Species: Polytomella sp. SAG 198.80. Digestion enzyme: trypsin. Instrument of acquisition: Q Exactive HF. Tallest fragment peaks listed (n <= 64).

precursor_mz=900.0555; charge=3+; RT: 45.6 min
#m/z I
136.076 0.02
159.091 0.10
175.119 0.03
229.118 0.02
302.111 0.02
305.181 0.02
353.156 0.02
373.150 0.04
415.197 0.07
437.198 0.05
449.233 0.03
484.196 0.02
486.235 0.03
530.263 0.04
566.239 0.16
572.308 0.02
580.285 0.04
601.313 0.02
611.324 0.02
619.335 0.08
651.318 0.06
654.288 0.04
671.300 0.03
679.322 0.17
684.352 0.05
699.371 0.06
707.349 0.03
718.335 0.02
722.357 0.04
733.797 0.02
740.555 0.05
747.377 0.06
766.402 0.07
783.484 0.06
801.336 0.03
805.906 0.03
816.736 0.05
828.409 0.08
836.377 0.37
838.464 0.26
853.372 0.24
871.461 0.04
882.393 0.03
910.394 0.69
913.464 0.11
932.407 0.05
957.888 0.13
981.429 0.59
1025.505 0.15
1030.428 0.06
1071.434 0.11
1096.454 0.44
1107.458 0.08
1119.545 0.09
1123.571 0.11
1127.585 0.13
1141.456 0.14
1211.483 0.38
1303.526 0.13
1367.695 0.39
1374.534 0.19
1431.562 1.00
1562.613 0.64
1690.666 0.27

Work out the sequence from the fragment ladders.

The precursor ion at m/z 900.0555 carries charge 3+, so its neutral mass is 2697.145 Da.

From the C-terminus, the y series, with water plus one proton (19.018) as its origin:
y1 175.119: +156.101 = R
y3 437.198: +262.079 = a gap consistent with D + F, or D + M(+15.99), or M + M
y4 566.239: +129.041 = E
y5 679.322: +113.083 = L/I
y? 853.372: +174.050 = a gap consistent with S + S
y? 910.394: +57.022 = G
y? 981.429: +71.035 = A
y? 1096.454: +115.025 = D
y? 1211.483: +115.029 = D
y? 1374.534: +163.051 = Y
y? 1431.562: +57.028 = G
y? 1562.613: +131.051 = M
y? 1690.666: +128.053 = Q
From the last y ion to the intact peptide (MH+): 1007.49 = an open gap

b fragments, read from the N-terminus, starting with one proton (1.007):
b2 229.118: +228.111 = a gap consistent with D + L/I, or E + V, or M + P
b3 415.197: +186.079 = W
b4 486.235: +71.038 = A

Between the cleavages of b 486.235 and y 1690.666, by the precursor mass: 522.26 = an open gap

Together the steps give <228.111>WA<522.26>QMGYDDAG<174.050>LE<262.079>R, with each open stretch written as its mass. L is written for L/I.

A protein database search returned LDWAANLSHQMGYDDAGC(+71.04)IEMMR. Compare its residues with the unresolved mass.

- LD: calculated 228.111, observed 228.111
- ANLSH: calculated 522.255, observed 522.26
- C(+71.04): calculated 174.046, observed 174.050
- MM: calculated 262.081, observed 262.079
Whole peptide: calculated 2697.144 Da, measured 2697.145.

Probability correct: 0.90
Labelled peaks: 136.076 -> imm(Y), 159.091 -> imm(W), 175.119 -> y1, 229.118 -> b2, 302.111 -> internal DW, 353.156 -> internal SHQ, 373.150 -> internal DWA, 415.197 -> b3, 437.198 -> y3, 484.196 -> internal SHQM, 486.235 -> b4, 566.239 -> y4, 654.288 -> b6-NH3, 679.322 -> y5, 853.372 -> y6, 910.394 -> y7, 957.888 -> y16 2+, 981.429 -> y8, 1071.434 -> y18 2+, 1096.454 -> y9, 1211.483 -> y10, 1374.534 -> y11, 1431.562 -> y12, 1562.613 -> y13, 1690.666 -> y14